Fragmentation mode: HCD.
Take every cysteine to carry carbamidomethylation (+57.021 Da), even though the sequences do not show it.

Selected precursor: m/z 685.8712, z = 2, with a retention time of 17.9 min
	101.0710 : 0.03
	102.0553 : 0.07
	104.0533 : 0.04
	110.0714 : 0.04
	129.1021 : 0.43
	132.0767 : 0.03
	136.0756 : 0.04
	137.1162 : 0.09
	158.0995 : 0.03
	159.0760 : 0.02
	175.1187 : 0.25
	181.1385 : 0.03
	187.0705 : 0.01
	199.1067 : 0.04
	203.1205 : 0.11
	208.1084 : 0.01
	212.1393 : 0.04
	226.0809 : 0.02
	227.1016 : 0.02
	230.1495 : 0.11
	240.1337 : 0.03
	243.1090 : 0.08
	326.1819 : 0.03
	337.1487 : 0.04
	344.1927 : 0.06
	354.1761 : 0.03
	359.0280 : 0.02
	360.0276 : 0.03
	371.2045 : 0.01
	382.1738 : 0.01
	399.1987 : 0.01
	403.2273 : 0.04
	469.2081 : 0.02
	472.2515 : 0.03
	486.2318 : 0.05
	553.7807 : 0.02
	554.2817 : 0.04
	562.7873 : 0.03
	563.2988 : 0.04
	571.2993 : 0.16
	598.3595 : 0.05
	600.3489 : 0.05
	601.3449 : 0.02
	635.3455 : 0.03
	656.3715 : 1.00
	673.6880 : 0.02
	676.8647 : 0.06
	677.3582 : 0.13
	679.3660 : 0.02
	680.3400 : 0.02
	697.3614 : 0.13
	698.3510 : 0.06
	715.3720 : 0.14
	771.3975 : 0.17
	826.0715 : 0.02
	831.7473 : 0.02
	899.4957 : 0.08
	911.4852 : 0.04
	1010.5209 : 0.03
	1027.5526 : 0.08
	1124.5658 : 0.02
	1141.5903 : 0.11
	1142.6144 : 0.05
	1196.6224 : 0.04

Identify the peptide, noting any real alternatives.
1. TKNQKDPGVLDR, 99%

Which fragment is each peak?
y6	656.3715
y1	175.1187
y7	771.3975
y10++	571.2993
b6	715.3720
prec-NH3++	677.3582
b6-H2O	697.3614
b2	230.1495
y10	1141.5903
int(NQ)	243.1090
y8	899.4957
y9	1027.5526
prec-H2O++	676.8647
b6-NH3	698.3510
b3	344.1927
int(NQKD)	486.2318
b5	600.3489
b11	1196.6224
b2-H2O	212.1393
y3	403.2273
y11++	635.3455
immonium Q	101.0710
b3-H2O	326.1819
b4	472.2515
y10-NH3++	562.7873
y9-NH3	1010.5209
y10-NH3	1124.5658
int(KNQ)	371.2045

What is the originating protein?
Protein S100-A11 (S100A11, P31949), residues 51 to 62.

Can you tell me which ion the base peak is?
Assignment for m/z 656.3715: y6, i.e. the last 6 residues (PGVLDR), charge 1+.

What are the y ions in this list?
y1, y3, y6, y7, y8, y9, y10 and y11.

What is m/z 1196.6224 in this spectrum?
The peak at m/z 1196.6224 is b11: the first 11 residues (TKNQKDPGVLD), charge 1+.